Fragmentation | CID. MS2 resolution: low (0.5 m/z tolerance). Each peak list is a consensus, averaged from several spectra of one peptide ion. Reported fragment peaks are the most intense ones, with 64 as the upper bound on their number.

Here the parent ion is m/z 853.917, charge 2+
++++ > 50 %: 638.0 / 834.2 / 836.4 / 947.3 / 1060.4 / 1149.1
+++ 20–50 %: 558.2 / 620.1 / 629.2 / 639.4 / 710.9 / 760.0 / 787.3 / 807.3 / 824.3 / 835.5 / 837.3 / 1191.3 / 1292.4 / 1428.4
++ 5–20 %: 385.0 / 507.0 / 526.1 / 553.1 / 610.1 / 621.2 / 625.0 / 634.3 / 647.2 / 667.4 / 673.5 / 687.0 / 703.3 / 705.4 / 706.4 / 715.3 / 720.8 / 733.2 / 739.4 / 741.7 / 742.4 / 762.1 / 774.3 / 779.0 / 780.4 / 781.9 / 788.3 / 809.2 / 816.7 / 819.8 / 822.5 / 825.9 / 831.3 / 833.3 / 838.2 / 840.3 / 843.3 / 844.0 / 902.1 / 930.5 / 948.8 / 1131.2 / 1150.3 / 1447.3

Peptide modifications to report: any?
Yes, list carbamidomethylation on C8.

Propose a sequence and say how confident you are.
MGILTMLC(+57.02)NDPSINK (99%)

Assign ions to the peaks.
y7-H2O^2+ 385.0 | y5 558.2 | b6-H2O 629.2 | b6 647.2 | y12^2+ 703.3 | b7-H2O 742.4 | y13^2+ 760.0 | y7 787.3 | y8 947.3 | y9 1060.4 | y10 1191.3 | y11 1292.4

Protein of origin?
5'-deoxynucleotidase hdd1 (hdd1, P87242), residues 45 to 59.

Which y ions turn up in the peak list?
y5, y7, y8, y9, y10, y11, y12 and y13.

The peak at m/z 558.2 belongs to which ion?
The annotation at m/z 558.2 is y5, which stands for the last 5 residues (PSINK), charge 1+.